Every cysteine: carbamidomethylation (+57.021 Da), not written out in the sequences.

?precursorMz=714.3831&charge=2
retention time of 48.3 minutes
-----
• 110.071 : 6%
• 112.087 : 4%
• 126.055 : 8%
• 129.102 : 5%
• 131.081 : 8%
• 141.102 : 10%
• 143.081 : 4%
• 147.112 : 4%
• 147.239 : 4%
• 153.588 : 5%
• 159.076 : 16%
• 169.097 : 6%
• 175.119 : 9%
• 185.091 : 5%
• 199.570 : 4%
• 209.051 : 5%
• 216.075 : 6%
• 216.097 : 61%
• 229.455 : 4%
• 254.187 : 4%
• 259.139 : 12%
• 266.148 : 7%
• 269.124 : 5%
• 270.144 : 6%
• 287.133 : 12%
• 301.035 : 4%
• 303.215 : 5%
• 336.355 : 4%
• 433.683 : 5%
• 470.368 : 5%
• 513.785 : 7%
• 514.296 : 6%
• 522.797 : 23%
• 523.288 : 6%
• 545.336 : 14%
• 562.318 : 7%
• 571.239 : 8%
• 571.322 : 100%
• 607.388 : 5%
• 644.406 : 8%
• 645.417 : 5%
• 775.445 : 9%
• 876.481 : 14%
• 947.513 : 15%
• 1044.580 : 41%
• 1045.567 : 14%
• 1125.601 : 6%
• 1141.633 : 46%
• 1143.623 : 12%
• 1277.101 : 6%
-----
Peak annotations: 175.119 y1 +R, 545.336 y5, 644.406 y6 +V, 775.445 y7 +M, 1044.580 y10 +PAT, 522.797 y10++, 1141.633 y11 +P, 571.322 y11++, 159.076 b2 +SA, 216.097 b3 +G, 287.133 b4 +A, 513.785 y10-H2O++, 562.318 y11-H2O++, 269.124 b4-H2O, 131.081 a2, 259.139 a4, 141.102 int(AP-CO), 169.097 int(AP), 266.148 int(APP), 270.144 int(PAT), 112.087 immonium R-NH3
Rank 1: SAGAPPATMVTVAVR (0.99)
Mods: none; Elemental formula: C61H106N18O19S; Matched intensity: 69%; From protein: histidine kinase (NITMOv2_1163, A0A0K2G9Q6); Location: 297-311; Observed mass: 1426.752 Da; Order not fixed by the main ion series: S1-A2, P6-T8, T11-V14

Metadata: In terms of species, the sample is from Nitrospira moscoviensis. Enzyme used for proteolysis: trypsin. MS/MS acquired on Q Exactive.